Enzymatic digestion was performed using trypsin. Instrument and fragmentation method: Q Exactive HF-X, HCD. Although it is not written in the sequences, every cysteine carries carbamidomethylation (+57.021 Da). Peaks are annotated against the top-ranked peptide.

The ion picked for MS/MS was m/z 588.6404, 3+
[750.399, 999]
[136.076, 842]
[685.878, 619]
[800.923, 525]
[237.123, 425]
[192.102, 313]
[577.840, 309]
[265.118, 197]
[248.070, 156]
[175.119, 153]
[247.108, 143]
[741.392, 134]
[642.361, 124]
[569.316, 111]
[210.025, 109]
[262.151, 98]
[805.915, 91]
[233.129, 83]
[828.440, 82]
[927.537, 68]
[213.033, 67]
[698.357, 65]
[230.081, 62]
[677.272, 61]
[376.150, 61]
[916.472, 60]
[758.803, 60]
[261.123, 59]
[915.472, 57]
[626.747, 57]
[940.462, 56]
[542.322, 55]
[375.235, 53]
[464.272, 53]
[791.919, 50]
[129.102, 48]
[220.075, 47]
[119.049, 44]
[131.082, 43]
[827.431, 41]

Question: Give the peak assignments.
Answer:
y1 +R 175.119
y8 927.537
y8++ 464.272
y9++ +R 542.322
y10++ +A 577.840
y11++ +E 642.361
y12++ +S 685.878
y13++ +E 750.399
y14++ +T 800.923
b2 +YT 265.118
y13-H2O++ 741.392
y14-H2O++ 791.919
b2-H2O 247.108
b3-H2O 376.150
a2 237.123
immonium Y 136.076

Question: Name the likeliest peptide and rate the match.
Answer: YTESEARPK[GG]AASALR
Reliability: high, 99%

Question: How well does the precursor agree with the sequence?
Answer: Using the theoretical m/z of 588.6393, one obtains an error of +1.8 ppm.

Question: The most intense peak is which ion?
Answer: Ion y13++ is the peak at m/z 750.399: the last 13 residues (ESEARPKAASALR), charge 2+.